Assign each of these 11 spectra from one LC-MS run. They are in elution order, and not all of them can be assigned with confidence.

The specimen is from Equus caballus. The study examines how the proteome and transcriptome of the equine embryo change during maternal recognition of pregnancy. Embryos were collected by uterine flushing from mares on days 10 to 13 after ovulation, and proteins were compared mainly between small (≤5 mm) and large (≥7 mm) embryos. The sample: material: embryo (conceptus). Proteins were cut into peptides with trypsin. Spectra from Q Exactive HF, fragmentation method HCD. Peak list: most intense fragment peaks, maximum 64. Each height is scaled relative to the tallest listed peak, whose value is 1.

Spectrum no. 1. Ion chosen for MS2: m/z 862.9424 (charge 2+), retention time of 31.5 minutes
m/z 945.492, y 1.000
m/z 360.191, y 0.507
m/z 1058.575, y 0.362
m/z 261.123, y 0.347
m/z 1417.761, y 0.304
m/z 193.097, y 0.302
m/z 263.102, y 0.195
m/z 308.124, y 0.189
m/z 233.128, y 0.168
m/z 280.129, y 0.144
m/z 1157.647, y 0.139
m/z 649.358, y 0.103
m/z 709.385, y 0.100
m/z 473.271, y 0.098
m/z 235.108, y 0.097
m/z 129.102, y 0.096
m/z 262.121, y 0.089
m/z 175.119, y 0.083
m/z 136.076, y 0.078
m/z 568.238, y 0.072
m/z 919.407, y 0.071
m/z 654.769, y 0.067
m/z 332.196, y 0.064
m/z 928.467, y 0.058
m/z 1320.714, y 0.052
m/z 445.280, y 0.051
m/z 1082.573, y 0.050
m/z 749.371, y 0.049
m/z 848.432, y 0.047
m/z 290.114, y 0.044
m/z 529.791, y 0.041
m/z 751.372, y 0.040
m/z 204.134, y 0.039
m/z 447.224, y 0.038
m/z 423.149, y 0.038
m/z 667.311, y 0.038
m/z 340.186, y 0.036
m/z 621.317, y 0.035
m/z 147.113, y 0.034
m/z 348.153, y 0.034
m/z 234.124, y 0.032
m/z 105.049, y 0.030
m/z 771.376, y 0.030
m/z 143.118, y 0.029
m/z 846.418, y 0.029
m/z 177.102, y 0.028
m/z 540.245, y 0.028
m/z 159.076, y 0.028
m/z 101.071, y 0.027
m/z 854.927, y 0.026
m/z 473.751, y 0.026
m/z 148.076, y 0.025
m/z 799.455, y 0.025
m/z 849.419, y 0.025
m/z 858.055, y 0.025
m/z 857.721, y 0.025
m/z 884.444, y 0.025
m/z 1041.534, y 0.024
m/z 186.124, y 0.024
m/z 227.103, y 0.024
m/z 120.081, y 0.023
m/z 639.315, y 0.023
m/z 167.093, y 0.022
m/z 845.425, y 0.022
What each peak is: 175.119 is y1 +R; 621.317 is y5; 749.371 is y6 +Q; 848.432 is y7 +V; 945.492 is y8 +P; 1058.575 is y9 +L; 529.791 is y9++; 1157.647 is y10 +V; 1320.714 is y11 +Y; 1417.761 is y12 +P; 709.385 is y12++; 308.124 is b2 +[+57.0215]-YS; 568.238 is b4 +PY; 667.311 is b5 +V; 928.467 is y8-NH3; 290.114 is b2-H2O; 193.097 is a1; 280.129 is a2; 540.245 is a4; 639.315 is a5; 159.076 is internal TG; 186.124 is internal GK; 233.128 is internal PY-CO; 261.123 is internal PY; 348.153 is internal SPY; 360.191 is internal PYV; 447.224 is internal SPYV; 101.071 is Imm-Q; 136.076 is Imm-Y
Proposed peptides:
1) [+57.0215]-YSPYVLPVQC[+57.0215]TGKR (confidence 70%)
Observed mass: 1723.870 Da

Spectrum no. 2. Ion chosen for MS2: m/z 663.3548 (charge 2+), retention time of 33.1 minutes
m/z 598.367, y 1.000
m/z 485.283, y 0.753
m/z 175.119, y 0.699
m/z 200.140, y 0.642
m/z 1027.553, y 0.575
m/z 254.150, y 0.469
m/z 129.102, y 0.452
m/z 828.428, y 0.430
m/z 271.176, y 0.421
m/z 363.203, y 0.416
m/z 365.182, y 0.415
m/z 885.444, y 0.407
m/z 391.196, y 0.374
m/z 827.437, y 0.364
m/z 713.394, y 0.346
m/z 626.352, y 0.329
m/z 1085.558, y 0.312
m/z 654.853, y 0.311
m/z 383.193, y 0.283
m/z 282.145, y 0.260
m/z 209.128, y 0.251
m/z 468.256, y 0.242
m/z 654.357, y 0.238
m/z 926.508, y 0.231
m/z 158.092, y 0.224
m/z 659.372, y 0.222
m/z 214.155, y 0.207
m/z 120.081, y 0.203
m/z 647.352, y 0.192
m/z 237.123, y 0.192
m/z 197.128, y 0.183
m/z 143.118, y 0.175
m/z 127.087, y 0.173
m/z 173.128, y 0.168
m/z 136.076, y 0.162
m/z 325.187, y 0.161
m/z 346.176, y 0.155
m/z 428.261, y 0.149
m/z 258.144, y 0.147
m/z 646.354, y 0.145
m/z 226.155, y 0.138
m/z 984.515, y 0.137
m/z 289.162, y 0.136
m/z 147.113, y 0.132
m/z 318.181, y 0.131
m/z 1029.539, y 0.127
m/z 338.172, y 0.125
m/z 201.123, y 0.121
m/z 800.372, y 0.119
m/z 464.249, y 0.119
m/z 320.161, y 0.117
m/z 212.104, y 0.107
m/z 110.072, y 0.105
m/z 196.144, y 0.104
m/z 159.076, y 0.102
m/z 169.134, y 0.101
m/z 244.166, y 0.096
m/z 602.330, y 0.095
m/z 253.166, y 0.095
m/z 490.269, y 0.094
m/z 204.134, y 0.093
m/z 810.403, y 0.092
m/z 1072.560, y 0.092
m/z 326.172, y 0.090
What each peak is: 147.113 is y1 +K; 244.166 is y2 +P; 626.352 is y6; 1072.560 is y10; 254.150 is b2 +[+57.0215]-VP; 383.193 is b3 +E; 365.182 is b3-H2O; 129.102 is a1; 226.155 is a2; 654.357 is p-H2O++; 282.145 is internal PPS; 318.181 is internal GFI; 120.081 is Imm-F; 654.853 is p-H2O++ M+1
Proposed peptides:
1) [+57.0215]-VPEGFIPPSTPK (confidence 30%)
Observed mass: 1324.695 Da

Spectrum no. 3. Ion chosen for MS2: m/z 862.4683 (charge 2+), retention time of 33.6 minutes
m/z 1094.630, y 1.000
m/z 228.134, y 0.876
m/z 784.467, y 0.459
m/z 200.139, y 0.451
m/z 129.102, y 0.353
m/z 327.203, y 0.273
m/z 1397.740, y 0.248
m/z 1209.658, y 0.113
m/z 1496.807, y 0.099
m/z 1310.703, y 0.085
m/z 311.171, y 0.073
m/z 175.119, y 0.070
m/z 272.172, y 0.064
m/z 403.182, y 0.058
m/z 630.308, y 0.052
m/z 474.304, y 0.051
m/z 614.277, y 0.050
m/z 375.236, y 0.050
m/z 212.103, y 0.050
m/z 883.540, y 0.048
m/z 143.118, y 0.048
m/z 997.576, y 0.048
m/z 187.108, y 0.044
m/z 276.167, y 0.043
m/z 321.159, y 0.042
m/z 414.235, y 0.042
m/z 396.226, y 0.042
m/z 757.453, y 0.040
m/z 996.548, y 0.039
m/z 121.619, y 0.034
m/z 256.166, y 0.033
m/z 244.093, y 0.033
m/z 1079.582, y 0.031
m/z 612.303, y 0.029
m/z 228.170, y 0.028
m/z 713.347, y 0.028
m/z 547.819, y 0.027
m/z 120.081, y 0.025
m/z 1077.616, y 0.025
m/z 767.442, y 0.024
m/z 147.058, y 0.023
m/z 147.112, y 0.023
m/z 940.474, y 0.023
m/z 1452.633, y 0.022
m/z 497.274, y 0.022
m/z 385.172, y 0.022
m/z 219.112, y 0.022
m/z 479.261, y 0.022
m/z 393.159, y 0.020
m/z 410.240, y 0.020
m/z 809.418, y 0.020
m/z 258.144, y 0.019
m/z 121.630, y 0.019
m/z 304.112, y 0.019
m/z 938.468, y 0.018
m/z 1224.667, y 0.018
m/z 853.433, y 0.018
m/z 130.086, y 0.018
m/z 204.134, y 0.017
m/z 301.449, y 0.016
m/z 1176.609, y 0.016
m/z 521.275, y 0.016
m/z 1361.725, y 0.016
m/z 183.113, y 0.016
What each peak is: 175.119 is y1 +R; 276.167 is y2 +T; 375.236 is y3 +V; 474.304 is y4 +V; 784.467 is y7 +PNV; 883.540 is y8 +V; 997.576 is y9 +N; 1094.630 is y10 +P; 547.819 is y10++; 1209.658 is y11 +D; 1310.703 is y12 +T; 1397.740 is y13 +S; 1496.807 is y14 +V; 228.134 is b2 +[+57.0215]-VA; 327.203 is b3 +V; 414.235 is b4 +S; 630.308 is b6 +TD; 940.474 is b9 +PNV; 767.442 is y7-NH3; 396.226 is b4-H2O; 497.274 is b5-H2O; 612.303 is b6-H2O; 129.102 is a1; 200.139 is a2; 187.108 is internal VS; 212.103 is internal PN; 258.144 is internal AVS; 304.112 is internal STD; 311.171 is internal PNV; 403.182 is internal VSTD; 410.240 is internal VPNV
Proposed peptides:
1) [+57.0215]-VAVSTDPNVPNVVVTR (confidence 70%)
Observed mass: 1722.922 Da

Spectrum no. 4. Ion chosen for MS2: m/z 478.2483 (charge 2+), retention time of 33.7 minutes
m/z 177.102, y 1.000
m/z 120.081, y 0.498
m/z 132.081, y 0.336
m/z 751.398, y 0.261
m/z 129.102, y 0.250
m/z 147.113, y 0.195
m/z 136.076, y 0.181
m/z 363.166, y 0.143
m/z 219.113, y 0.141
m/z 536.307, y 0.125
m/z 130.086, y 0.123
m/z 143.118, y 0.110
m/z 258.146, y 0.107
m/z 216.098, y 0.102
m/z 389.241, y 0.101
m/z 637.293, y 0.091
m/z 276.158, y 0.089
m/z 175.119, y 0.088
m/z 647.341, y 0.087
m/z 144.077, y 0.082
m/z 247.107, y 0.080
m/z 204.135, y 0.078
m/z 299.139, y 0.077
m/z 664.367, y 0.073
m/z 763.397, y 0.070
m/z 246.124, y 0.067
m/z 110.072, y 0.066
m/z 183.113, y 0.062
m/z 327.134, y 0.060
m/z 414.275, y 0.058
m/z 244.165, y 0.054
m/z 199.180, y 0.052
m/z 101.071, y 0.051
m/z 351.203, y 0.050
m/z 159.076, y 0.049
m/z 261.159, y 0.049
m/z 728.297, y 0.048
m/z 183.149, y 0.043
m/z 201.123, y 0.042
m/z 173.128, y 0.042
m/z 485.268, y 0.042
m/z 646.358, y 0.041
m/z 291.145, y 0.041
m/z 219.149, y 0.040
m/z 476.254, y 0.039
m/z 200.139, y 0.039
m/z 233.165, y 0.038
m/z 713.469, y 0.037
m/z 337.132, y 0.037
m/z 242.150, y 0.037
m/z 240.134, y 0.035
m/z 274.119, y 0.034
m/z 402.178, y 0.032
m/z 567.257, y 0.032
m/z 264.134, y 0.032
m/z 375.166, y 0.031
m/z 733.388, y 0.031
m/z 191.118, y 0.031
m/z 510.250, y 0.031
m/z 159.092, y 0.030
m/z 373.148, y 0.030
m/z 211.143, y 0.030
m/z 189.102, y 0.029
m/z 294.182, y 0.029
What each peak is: 147.113 is y1 +K; 276.158 is y2 +E; 389.241 is y3 +L; 536.307 is y4 +F; 664.367 is y5 +Q; 751.398 is y6 +S; 567.257 is b4; 129.102 is y1-H2O; 130.086 is y1-NH3; 258.146 is y2-H2O; 646.358 is y5-H2O; 647.341 is y5-NH3; 733.388 is y6-H2O; 274.119 is b2-H2O; 402.178 is b3-H2O; 177.102 is a1; 264.134 is a2; 216.098 is internal SQ; 233.165 is internal FL-CO; 261.159 is internal FL; 363.166 is internal SQF; 476.254 is internal SQFL; 101.071 is Imm-Q; 120.081 is Imm-F
Proposed peptides:
1) [+57.0215]-FSQFLEK (confidence 85%)
Modified residues: carbamidomethylation on the N-terminus | Cleavages seen: 6 of 6 | Observed mass: 954.482 Da

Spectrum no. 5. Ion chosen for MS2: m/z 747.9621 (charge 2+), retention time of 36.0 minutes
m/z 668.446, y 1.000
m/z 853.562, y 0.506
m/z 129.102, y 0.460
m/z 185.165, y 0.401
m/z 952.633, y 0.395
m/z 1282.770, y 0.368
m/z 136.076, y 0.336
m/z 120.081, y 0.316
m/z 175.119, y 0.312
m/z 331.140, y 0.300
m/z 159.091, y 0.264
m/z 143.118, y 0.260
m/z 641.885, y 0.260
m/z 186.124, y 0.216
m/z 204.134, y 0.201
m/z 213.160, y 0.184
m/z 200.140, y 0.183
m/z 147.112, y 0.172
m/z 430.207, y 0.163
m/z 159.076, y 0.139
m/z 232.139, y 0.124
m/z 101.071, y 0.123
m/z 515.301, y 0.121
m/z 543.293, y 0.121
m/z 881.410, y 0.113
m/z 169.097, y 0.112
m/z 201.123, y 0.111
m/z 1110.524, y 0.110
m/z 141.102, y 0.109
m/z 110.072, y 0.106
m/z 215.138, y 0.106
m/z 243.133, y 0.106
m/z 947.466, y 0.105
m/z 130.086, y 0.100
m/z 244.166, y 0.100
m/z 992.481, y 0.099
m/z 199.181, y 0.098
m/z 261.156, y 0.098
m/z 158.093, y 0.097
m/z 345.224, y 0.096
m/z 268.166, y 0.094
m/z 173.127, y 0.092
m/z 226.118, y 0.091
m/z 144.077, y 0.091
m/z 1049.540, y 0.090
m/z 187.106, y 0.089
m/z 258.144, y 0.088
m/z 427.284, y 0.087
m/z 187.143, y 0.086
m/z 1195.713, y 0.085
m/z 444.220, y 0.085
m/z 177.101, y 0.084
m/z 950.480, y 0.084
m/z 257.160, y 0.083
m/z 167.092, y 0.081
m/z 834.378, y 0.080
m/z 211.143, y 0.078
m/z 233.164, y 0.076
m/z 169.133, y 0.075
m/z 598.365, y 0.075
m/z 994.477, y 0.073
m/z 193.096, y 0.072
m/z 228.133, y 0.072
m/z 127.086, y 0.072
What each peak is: 175.119 is y1 +R; 232.139 is y2 +G; 345.224 is y3 +I; 668.446 is y6 +PII; 853.562 is y7 +K[+57.0215]; 427.284 is y7++; 952.633 is y8 +V; 598.365 is y10++ +GW; 1282.770 is y11 +S; 641.885 is y11++; 213.160 is b2 +LV; 543.293 is b5 +SGW; 158.093 is y1-NH3; 185.165 is a2; 515.301 is a5; 169.097 is internal VS-H2O; 187.106 is internal VS; 211.143 is internal PI; 331.140 is internal SGW; 430.207 is internal VSGW; 159.091 is Imm-W
Proposed peptides:
1) LVSGWVK[+57.0215]PIIIGR (confidence 90%)
Modified residues: carbamidomethylation on K7 | Cleavages seen: 8 of 12 | Observed mass: 1493.910 Da

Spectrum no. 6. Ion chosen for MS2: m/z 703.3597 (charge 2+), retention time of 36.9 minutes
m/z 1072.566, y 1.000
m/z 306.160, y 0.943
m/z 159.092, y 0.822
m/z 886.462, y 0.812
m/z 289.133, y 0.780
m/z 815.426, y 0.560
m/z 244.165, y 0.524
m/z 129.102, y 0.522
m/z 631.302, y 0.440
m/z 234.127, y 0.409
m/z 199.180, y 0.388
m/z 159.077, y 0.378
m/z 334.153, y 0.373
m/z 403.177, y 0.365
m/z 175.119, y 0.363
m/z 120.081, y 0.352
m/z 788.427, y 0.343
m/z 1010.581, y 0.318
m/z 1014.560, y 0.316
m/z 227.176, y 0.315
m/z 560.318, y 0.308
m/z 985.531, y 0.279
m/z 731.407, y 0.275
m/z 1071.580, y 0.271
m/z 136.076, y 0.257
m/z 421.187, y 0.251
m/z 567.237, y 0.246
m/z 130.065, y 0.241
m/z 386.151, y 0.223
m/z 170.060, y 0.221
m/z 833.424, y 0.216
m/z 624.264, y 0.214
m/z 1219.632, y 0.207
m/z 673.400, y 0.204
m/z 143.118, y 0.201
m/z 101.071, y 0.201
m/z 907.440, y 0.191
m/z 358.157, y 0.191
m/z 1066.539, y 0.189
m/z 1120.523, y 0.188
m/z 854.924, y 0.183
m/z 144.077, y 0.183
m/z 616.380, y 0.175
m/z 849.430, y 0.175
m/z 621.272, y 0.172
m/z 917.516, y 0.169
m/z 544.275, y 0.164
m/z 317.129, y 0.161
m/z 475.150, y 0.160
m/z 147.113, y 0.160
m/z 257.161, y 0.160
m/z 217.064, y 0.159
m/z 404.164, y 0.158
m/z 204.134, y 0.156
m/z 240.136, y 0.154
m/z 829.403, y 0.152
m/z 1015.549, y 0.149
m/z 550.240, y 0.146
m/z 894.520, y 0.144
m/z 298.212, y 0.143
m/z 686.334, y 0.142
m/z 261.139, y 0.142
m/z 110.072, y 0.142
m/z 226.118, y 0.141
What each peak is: 147.113 is y1 +K; 244.165 is y2 +P; 544.275 is y4 +NE[+57.0215]; 631.302 is y5 +S; 815.426 is y7 +LA; 886.462 is y8 +A; 985.531 is y9 +V; 1072.566 is y10 +S; 1219.632 is y11 +F; 334.153 is b2 +WF; 421.187 is b3 +S; 129.102 is y1-H2O; 403.177 is b3-H2O; 306.160 is a2; 120.081 is Imm-F; 159.092 is Imm-W
Proposed peptides:
1) WFSVALASNE[+57.0215]PK (confidence 75%)
Observed mass: 1404.705 Da

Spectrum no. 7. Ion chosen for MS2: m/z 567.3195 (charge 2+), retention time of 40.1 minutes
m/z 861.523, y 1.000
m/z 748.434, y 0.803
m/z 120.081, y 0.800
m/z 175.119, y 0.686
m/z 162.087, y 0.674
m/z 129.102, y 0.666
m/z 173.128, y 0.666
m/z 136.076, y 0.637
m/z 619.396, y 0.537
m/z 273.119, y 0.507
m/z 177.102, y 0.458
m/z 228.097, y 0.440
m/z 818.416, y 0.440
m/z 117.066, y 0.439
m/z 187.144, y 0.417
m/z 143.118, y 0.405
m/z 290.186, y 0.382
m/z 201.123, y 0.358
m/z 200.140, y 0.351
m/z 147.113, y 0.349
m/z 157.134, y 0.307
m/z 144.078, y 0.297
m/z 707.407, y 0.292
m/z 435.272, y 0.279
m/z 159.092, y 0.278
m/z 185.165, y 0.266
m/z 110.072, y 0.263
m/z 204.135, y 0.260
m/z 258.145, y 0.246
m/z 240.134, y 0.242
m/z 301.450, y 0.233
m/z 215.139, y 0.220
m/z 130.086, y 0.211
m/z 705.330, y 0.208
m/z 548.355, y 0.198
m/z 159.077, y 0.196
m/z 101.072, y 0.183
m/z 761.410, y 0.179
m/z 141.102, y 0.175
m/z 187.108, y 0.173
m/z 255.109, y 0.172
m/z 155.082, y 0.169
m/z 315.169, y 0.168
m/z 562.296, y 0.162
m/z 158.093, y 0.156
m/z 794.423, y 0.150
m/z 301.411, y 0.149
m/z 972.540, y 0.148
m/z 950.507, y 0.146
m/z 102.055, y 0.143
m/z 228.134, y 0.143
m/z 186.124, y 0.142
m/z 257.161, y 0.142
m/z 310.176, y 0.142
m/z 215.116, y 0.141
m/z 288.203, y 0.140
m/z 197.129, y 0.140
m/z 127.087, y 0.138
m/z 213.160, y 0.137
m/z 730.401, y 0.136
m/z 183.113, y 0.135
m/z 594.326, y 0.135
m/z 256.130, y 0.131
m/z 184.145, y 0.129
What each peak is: 175.119 is y1 +R; 288.203 is y2 +L; 435.272 is y3 +F; 548.355 is y4 +I; 619.396 is y5 +A; 748.434 is y6 +E; 861.523 is y7 +L; 273.119 is b2 +[+57.0215]-SQ; 158.093 is y1-NH3; 255.109 is b2-H2O; 117.066 is a1; 101.072 is Imm-Q; 102.055 is Imm-E; 120.081 is Imm-F
Proposed peptides:
1) [+57.0215]-SQLEAIFLR (confidence 70%)
Observed mass: 1132.624 Da

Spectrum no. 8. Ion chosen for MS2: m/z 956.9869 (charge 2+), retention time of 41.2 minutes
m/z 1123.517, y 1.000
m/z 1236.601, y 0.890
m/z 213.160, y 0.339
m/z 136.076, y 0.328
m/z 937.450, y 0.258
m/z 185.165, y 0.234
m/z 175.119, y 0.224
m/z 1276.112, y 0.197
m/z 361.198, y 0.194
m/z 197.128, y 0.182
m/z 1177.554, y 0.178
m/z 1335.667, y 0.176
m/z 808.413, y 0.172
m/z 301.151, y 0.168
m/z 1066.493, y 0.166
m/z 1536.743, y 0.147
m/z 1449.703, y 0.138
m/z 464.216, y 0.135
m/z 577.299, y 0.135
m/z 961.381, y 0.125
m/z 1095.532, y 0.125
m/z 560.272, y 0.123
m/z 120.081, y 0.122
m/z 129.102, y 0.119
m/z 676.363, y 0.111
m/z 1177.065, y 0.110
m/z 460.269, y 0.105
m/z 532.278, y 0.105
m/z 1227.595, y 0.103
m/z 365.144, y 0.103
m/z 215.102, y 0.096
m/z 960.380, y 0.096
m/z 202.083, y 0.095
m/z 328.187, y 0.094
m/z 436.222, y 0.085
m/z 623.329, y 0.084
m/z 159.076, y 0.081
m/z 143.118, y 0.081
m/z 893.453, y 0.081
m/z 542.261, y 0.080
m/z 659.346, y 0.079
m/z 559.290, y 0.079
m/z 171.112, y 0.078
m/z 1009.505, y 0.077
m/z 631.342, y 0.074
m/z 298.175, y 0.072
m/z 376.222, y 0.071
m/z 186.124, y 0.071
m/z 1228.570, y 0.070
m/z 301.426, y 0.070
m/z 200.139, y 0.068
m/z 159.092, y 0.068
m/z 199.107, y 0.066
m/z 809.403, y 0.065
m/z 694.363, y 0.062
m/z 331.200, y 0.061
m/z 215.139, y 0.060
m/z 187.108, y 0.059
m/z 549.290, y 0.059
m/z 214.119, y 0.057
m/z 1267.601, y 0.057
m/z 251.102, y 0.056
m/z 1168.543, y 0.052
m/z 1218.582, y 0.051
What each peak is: 175.119 is y1 +R; 361.198 is y2 +W; 460.269 is y3 +V; 623.329 is y4 +Y; 694.363 is y5 +A; 808.413 is y6 +N; 937.450 is y7 +E; 1066.493 is y8 +E; 1123.517 is y9 +G; 1236.601 is y10 +L; 1335.667 is y11 +V; 1449.703 is y12 +N; 1536.743 is y13 +S; 213.160 is b2 +VL; 376.222 is b3 +Y; 577.299 is b5 +SN; 676.363 is b6 +V; 559.290 is b5-H2O; 560.272 is b5-NH3; 659.346 is b6-NH3; 185.165 is a2; 143.118 is internal LG-CO; 171.112 is internal LG; 186.124 is internal NV-CO; 202.083 is internal SN; 214.119 is internal NV; 251.102 is internal YS; 301.151 is internal SNV; 365.144 is internal YSN; 464.216 is internal YSNV; 136.076 is Imm-Y; 159.092 is Imm-W
Proposed peptides:
1) VLYSNVLGEENAYVWR as its M+1 isotope (confidence 99%)
Modified residues: none | Cleavages seen: 14 of 15 | Observed mass: 1911.959 Da (M+1 peak)

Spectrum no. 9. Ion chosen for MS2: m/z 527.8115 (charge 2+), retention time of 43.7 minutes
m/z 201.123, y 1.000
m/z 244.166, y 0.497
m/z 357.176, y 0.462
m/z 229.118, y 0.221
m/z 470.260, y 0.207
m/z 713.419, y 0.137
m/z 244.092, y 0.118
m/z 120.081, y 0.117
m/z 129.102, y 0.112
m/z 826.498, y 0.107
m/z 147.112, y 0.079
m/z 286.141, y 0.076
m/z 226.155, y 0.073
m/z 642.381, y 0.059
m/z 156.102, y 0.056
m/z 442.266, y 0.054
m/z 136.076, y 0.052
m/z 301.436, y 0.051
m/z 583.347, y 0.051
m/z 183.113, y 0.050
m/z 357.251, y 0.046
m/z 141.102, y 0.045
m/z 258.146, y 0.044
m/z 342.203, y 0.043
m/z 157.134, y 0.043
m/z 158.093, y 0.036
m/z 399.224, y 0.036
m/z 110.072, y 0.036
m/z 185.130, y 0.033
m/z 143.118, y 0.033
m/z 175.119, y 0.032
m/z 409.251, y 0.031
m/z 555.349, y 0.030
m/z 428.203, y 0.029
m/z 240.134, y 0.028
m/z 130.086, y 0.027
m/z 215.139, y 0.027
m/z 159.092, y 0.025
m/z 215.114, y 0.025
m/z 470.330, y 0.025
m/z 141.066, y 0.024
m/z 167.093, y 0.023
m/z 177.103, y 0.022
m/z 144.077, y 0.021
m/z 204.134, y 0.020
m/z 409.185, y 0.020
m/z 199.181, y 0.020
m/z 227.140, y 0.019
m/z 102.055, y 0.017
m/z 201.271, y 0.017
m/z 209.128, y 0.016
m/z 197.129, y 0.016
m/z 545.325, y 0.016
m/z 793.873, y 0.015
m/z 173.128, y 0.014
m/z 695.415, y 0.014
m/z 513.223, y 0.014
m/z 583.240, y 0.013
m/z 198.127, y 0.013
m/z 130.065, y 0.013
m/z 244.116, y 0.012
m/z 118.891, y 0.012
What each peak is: 147.112 is y1 +K; 244.166 is y2 +P; 357.251 is y3 +I; 470.330 is y4 +L; 642.381 is y5 +D[+57.0215]; 713.419 is y6 +A; 826.498 is y7 +L; 229.118 is b2 +DI; 342.203 is b3 +L; 129.102 is y1-H2O; 130.086 is y1-NH3; 226.155 is y2-H2O; 227.140 is y2-NH3; 695.415 is y6-H2O; 201.123 is a2; 157.134 is internal LA-CO; 185.130 is internal LA; 244.092 is internal AD[+57.0215]; 258.146 is internal D[+57.0215]L-CO; 286.141 is internal D[+57.0215]L; 357.176 is internal LAD[+57.0215]; 399.224 is internal D[+57.0215]LI; 470.260 is internal ILAD[+57.0215]
Proposed peptides:
1) DILAD[+57.0215]LIPK (confidence 75%)
Observed mass: 1053.608 Da

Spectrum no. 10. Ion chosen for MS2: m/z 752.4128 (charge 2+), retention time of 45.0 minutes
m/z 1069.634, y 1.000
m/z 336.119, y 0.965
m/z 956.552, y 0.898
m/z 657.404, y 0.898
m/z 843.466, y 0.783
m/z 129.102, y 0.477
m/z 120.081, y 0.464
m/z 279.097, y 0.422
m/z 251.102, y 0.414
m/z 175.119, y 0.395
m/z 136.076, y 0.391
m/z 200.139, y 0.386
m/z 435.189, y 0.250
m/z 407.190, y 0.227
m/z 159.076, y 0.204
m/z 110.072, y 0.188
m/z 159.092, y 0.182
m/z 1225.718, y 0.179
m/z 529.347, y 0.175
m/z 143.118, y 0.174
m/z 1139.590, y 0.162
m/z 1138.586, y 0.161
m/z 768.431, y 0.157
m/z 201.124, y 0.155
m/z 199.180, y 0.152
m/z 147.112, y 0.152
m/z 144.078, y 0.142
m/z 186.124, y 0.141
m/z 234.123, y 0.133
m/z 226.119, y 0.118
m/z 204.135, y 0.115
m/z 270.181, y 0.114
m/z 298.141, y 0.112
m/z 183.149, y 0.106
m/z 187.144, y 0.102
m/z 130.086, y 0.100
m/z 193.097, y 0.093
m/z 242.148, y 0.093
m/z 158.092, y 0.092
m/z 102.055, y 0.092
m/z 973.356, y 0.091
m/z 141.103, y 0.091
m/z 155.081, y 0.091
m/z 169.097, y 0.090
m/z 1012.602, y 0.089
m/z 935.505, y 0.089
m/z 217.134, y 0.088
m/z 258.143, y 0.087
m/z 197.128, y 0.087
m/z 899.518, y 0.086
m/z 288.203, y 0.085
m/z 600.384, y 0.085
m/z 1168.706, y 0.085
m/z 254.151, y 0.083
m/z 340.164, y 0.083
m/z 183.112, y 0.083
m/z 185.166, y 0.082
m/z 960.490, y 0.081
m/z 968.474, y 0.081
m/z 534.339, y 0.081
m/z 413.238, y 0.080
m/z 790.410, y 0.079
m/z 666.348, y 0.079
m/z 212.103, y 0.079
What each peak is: 175.119 is y1 +R; 288.203 is y2 +L; 529.347 is y5 +GLA; 600.384 is y6 +A; 657.404 is y7 +G; 843.466 is y8 +E[+57.0215]; 956.552 is y9 +L; 1069.634 is y10 +L; 1168.706 is y11 +V; 1225.718 is y12 +G; 279.097 is b2 +DY; 336.119 is b3 +G; 435.189 is b4 +V; 158.092 is y1-NH3; 413.238 is y8-H2O++; 251.102 is a2; 407.190 is a4; 242.148 is internal AGL; 270.181 is internal GVL; 136.076 is Imm-Y
Proposed peptides:
1) DYGVLLE[+57.0215]GAGLALR (confidence 75%)
Observed mass: 1502.811 Da

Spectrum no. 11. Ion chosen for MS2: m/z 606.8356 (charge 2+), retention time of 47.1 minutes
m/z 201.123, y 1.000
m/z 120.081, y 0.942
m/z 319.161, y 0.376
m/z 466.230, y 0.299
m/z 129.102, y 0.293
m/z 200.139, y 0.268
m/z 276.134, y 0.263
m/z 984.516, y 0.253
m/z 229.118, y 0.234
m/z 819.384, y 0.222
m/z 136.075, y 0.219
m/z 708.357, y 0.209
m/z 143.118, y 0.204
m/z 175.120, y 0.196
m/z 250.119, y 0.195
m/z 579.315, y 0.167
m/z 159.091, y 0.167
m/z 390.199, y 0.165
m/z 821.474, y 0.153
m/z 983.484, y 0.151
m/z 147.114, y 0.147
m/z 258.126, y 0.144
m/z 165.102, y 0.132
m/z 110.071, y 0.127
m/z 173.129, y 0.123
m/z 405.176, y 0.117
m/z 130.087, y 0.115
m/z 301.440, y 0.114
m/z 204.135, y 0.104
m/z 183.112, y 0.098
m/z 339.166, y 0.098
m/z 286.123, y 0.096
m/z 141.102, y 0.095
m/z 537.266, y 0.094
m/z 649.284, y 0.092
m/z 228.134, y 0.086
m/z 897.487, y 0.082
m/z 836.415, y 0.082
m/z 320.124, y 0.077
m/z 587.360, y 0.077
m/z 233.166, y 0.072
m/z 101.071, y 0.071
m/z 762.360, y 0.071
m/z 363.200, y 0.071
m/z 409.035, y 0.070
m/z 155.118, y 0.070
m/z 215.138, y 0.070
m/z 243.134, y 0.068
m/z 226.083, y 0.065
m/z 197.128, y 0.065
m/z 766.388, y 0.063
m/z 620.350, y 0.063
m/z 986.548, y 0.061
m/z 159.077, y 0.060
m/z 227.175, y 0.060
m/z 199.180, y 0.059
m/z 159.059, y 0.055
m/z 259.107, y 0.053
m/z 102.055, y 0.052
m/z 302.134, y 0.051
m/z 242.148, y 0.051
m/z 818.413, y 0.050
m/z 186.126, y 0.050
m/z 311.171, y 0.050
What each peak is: 175.120 is y1 +R; 587.360 is y4 +WIL; 897.487 is y6 +FY; 984.516 is y7 +S; 228.134 is b2 +NL; 200.139 is a2; 120.081 is Imm-F; 136.075 is Imm-Y; 159.091 is Imm-W
Proposed peptides:
1) NLSFYWILR as its M+1 isotope (confidence 50%)
Observed mass: 1211.657 Da (M+1 peak)